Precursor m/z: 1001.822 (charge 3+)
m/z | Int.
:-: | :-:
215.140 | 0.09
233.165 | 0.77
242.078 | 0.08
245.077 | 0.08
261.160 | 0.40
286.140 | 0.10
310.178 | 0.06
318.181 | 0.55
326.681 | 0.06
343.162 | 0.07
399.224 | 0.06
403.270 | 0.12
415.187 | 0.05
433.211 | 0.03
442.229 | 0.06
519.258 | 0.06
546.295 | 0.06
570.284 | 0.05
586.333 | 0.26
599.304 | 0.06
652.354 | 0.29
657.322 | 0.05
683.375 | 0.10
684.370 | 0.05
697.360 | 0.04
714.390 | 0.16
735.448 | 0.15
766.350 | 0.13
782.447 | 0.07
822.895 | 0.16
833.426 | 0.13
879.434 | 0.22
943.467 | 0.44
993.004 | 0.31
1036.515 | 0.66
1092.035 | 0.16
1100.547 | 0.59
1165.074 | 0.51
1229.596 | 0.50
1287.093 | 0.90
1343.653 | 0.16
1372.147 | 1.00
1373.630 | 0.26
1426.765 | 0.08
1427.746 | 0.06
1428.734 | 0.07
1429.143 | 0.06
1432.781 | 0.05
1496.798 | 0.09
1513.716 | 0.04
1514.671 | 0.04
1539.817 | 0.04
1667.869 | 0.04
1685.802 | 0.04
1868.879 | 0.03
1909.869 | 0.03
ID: FLGLDEEQSVQLLQCYLQEDYRGTR (high)
Theoretical neutral mass: 3002.4444 Da
Bond coverage: 13 of 24
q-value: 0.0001
Source protein: Nucleoporin NUP188 (Nup188, Q6ZQH8)
Residues: 81-105
Taxon: Mus musculus
Observed mass: 3002.444 Da
Stretches of unproven order: F1-L2, Q14-D20, Y21-R25
Peaks accounted for:
1372.147	y23^2
1287.093	y21^2
233.165	a2
1036.515	y17^2
1100.547	y18^2
318.181	b3
1165.074	y19^2
1229.596	y20^2
943.467	y15^2
261.160	b2
993.004	y16^2
652.354	y5
879.434	y14^2
1092.035	y18-NH3^2
1343.653	y22^2
822.895	y13^2
766.350	y12^2
286.140	internal-GLD
245.077	internal-DE
326.681	y5^2
399.224	internal-LGLD
546.295	b5
657.322	b6-H2O
415.187	internal-GLDE
1514.671	y12-NH3
1685.802	b15-H2O
1868.879	y15-NH3

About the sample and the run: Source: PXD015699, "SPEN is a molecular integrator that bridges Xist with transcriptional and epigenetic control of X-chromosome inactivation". Origin (species): Mus musculus. The sample: material: nuclear extract; extract: GFP-trap immunoprecipitate. Peptides were produced with trypsin as the protease. Acquisition: HCD on Q Exactive HF-X.